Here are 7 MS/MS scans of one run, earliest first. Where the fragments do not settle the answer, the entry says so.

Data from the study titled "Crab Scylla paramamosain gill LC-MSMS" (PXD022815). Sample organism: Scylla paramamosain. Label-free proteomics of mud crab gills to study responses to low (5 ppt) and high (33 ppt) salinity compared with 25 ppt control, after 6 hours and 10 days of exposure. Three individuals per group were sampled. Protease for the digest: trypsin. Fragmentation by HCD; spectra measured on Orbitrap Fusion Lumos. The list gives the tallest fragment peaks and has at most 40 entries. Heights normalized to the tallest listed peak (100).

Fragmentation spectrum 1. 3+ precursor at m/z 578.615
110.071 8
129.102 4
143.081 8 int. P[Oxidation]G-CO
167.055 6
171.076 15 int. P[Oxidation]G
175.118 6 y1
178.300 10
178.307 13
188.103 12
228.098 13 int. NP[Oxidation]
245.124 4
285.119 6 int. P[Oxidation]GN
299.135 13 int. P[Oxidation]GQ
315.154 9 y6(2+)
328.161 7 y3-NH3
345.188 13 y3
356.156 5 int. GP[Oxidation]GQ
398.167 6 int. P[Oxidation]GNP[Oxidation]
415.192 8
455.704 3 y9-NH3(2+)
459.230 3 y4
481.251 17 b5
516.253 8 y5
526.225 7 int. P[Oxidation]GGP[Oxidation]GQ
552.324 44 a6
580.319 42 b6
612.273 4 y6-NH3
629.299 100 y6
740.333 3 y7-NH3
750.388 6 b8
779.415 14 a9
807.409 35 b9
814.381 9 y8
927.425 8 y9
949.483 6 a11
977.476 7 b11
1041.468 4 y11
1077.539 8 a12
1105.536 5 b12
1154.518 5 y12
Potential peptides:
1) RGPP[Oxidation]GVP[Oxidation]GGP[Oxidation]GQP[Oxidation]GNP[Oxidation]GR (prob. 0.70)
Observed mass: 1732.823 Da

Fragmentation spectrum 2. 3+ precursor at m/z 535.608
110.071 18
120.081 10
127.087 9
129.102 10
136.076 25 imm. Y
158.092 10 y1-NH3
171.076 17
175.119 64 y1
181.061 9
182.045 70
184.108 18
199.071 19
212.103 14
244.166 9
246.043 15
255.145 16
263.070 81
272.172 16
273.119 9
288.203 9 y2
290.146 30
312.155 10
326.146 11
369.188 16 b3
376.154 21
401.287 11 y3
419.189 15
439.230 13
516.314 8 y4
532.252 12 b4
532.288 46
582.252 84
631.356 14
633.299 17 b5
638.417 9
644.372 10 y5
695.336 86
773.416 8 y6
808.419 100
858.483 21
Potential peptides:
1) RPDYTPTEQDILR with an M+1 precursor (prob. 0.99)
Source protein: Guanine nucleotide-binding protein G(s) subunit alpha (O3P69_017937, A0AAW0THT4) | Observed mass: 1603.802 Da (M+1 peak)

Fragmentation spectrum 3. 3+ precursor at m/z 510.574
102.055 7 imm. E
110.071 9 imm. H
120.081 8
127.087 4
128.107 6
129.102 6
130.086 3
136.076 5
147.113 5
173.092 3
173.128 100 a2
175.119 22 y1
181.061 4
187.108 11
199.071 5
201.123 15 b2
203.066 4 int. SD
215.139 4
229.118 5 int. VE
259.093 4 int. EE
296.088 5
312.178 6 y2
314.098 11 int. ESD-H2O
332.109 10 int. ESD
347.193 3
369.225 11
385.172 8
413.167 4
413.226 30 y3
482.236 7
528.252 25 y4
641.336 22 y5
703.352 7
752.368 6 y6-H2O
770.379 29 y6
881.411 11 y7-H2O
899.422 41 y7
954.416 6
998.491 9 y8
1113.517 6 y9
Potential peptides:
1) SIESDVEEIDTHR (prob. 0.99)
Source protein: Neuroglian (O3P69_003698, A0AAW0UF96) | Observed mass: 1528.700 Da

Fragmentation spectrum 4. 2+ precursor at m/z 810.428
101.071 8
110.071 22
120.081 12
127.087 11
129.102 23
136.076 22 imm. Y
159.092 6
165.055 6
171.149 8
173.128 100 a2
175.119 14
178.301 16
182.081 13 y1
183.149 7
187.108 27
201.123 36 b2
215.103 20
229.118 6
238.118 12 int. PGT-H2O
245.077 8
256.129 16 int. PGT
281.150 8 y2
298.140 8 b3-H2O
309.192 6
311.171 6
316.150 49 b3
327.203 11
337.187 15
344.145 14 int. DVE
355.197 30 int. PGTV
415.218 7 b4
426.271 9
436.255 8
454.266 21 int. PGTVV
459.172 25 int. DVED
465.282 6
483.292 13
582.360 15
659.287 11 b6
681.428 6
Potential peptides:
1) TVDVEDVKPGTVVVY (prob. 0.80)
Observed mass: 1618.841 Da

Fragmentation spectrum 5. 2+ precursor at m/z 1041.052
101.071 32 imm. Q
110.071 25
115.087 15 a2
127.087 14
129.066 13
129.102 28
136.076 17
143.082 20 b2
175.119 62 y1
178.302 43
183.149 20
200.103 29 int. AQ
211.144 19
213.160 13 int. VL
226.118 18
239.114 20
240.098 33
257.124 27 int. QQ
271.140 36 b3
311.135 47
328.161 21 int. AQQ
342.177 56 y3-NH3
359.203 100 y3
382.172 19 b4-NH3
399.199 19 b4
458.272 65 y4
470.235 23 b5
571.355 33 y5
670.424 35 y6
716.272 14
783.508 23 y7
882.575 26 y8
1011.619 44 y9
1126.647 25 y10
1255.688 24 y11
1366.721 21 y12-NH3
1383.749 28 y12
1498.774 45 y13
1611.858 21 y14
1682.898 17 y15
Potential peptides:
1) AAQQAIDQEDEVLVIVPSR (prob. 0.75)
Observed mass: 2080.089 Da

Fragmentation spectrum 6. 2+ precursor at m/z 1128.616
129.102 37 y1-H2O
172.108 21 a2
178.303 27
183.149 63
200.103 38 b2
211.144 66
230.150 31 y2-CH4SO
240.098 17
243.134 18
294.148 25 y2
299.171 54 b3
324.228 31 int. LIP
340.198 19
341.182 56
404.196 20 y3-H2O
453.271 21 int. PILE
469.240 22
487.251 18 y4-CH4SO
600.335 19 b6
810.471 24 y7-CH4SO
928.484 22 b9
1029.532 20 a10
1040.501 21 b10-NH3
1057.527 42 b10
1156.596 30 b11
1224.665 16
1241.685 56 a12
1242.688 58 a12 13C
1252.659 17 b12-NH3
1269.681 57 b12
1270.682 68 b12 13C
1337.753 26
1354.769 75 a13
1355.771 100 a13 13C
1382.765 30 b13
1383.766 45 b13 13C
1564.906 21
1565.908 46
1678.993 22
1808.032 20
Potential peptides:
1) QAVITSGRDEVLIPILEQM[Oxidation]K (prob. 0.90)
Observed mass: 2255.217 Da

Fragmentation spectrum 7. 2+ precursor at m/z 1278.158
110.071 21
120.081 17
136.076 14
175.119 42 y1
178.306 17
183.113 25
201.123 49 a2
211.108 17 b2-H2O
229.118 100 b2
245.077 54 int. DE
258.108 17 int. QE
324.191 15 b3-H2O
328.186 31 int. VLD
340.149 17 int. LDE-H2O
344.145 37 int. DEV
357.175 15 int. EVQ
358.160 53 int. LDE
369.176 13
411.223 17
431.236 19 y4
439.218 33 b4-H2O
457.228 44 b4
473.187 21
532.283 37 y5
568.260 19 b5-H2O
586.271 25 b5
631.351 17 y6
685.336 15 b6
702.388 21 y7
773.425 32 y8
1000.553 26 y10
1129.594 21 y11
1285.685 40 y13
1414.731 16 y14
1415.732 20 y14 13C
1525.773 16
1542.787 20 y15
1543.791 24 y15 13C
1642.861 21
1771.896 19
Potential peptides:
1) EVLDEVVEVQEGVEQVAAVTGQAR with an M+1 precursor (prob. 0.98)
Source protein: PLAC domain-containing protein (O3P69_012224, A0AAW0TD79) | Observed mass: 2554.301 Da (M+1 peak)